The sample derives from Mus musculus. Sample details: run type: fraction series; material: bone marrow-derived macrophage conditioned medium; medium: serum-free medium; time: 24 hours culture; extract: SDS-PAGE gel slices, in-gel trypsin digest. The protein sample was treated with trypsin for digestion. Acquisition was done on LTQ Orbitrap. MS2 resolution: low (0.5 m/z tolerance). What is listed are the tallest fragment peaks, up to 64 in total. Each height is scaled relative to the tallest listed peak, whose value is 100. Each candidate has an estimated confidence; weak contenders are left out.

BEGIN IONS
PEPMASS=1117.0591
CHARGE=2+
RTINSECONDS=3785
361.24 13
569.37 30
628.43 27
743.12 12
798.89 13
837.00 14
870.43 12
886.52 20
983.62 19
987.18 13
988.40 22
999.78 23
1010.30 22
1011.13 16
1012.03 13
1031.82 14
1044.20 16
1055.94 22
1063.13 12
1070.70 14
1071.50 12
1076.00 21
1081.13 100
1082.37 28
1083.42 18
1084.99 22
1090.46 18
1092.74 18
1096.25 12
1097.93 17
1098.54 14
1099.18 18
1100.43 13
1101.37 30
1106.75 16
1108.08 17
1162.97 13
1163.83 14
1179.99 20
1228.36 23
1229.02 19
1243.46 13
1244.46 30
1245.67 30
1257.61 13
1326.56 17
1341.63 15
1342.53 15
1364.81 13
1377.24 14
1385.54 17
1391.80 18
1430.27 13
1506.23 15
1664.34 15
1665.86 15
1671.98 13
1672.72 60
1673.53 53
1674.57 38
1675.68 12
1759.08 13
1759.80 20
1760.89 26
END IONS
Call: NVFLSPM(+15.99)SISSALAMVFM(+15.99)GAK
Estimated probability: 80%
Competing matches: NVFLSPM(+15.99)SISSALAM(+15.99)VFMGAK, probability 20%
Too few site-determining ions to place the modification firmly.
Ions assigned under the best match: 569.37 = y5, 870.43 = y8, 983.62 = y9, 1341.63 = y13, 1672.72 = y16, 837.00 = y16++, 1759.80 = y17, 361.24 = b3, 1092.74 = b10, 988.40 = b9-NH3, 1108.08 = precursor-H2O++, 1342.53 = y13 isotope, 1673.53 = y16 isotope, 1760.89 = y17 isotope